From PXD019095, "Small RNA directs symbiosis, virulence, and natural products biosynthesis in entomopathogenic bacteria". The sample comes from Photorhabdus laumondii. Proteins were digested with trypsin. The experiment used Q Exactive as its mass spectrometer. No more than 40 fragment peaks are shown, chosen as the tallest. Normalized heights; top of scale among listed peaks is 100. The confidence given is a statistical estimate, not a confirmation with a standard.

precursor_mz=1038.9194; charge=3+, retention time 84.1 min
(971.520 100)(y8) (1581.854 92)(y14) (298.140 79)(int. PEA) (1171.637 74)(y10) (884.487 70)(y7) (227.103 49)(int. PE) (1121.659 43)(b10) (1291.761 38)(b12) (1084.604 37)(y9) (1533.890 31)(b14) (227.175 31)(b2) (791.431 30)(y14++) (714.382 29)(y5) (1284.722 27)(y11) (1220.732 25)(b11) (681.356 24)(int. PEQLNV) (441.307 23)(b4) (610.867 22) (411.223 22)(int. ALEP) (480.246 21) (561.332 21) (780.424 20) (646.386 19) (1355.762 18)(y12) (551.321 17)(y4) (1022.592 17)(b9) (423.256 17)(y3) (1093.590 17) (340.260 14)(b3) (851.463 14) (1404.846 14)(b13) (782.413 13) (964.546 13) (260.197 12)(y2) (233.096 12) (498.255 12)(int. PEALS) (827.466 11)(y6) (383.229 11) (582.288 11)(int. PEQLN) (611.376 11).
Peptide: ILLTPEQLNVVALEPEALSISGLYQYIK (confident, 99%)
Molecular formula: C145H236N32O43; Monoisotopic mass: 3113.7264 Da; Mass error: +3.2 ppm; Explained intensity: 83%; Cleavages seen: 20 of 27; Taxon: Photorhabdus laumondii; Observed mass: 3113.736 Da; Order not shown by the fragments: P5-N9, P15-E16, I27-K28